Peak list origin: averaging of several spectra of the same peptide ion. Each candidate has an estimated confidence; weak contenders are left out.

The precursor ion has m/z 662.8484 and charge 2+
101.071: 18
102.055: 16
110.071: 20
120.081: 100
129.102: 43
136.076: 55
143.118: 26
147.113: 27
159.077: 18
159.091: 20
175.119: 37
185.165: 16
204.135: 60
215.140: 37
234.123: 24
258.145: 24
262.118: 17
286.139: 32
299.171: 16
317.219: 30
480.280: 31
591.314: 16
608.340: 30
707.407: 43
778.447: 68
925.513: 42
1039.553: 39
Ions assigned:
y1 +K: 147.113
y2 +G: 204.135
y3 +L: 317.219
y4 +Y: 480.280
y5 +Q: 608.340
y6 +V: 707.407
y7 +A: 778.447
y8 +F: 925.513
y9 +N: 1039.553
b3 +DGL: 286.139
y1-H2O: 129.102
y5-NH3: 591.314
a3: 258.145
int NF-CO: 234.123
int NF: 262.118
int AVQ: 299.171
Q immonium: 101.071
F immonium: 120.081
Y immonium: 136.076
Likeliest peptide: DGLNFAVQYLGK, 99%
Mods: none
Elemental formula: C61H93N15O18
Calculated monoisotopic mass: 1323.6823 Da
Intensity explained: 79%
Species: Escherichia coli
Order not fixed by the main ion series: D1-L3

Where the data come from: Sample origin: Escherichia coli. Method used for fragmentation: HCD.